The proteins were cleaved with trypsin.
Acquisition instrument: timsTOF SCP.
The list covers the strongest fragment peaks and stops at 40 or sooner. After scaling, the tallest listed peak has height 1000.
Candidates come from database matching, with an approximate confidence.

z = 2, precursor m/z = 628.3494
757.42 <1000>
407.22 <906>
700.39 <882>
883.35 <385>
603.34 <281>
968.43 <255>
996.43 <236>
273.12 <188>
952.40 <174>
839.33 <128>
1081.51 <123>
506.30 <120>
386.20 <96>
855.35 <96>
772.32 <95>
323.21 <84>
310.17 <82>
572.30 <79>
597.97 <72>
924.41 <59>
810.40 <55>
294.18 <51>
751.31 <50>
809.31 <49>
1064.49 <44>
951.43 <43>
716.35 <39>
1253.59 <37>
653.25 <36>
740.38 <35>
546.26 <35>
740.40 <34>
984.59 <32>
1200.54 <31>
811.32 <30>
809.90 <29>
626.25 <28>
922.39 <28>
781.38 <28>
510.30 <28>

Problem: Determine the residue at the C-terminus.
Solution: It is lysine (K).

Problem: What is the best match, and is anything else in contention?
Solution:
1) SGQLIGPPVPYK (secure, 99%)

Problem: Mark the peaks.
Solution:
273.12,b3
294.18,internal PPV
310.17,y2
386.20,b4
407.22,y3
506.30,y4
603.34,y5
700.39,y6
757.42,y7

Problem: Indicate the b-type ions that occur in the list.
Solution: b3 and b4.